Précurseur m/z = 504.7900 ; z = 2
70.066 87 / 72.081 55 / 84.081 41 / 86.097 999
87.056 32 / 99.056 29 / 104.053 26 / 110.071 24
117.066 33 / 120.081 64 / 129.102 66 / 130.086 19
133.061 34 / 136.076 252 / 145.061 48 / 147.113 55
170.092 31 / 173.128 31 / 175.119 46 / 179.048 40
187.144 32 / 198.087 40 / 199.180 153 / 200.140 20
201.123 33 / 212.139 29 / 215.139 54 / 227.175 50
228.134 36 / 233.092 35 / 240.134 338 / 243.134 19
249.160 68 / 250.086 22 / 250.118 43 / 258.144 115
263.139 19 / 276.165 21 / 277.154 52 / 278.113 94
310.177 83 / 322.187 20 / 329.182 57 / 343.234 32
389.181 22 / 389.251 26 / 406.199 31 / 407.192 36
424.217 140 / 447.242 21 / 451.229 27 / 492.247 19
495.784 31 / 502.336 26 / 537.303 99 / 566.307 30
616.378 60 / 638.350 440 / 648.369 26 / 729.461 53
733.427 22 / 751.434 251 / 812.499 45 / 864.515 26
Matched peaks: 147.113 = y1 +K, 310.177 = y2 +Y, 424.217 = y3 +N, 537.303 = y4 +I, 638.350 = y5 +T, 751.434 = y6 +I, 864.515 = y7 +L, 145.061 = b2 +GS, 258.144 = b3 +L, 129.102 = y1-H2O, 130.086 = y1-NH3, 407.192 = y3-NH3, 733.427 = y6-H2O, 240.134 = b3-H2O, 117.066 = a2, 495.784 = precursor-H2O²⁺, 173.128 = internal-SL-CO, 187.144 = internal-IT-CO, 199.180 = internal-LI-CO, 200.140 = internal-IN-CO, 201.123 = internal-SL, 215.139 = internal-IT, 227.175 = internal-LI, 228.134 = internal-IN, 250.118 = internal-NY-CO, 278.113 = internal-NY, 329.182 = internal-TIN, 492.247 = internal-TINY, 84.081 = Imm-K-NH3, 86.097 = Imm-L/I, 87.056 = Imm-N, 136.076 = Imm-Y
Candidates:
1. GSLITINYK [almost certain]
Molecular formula: C46H77N11O14 | Calculated monoisotopic mass: 1007.5651 Da | Mass error: +0.3 ppm | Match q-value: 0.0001 | Species: Nezara viridula | Precursor neutral mass: 1007.565 Da | Order taken from the database: G1-S2

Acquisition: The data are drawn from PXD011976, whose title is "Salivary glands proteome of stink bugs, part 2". Sample from Nezara viridula. Sample details: material: salivary glands; sex and stage: mature female; extract: soluble protein extract, trypsin digest. Protease used: trypsin. Recorded on Q Exactive Plus.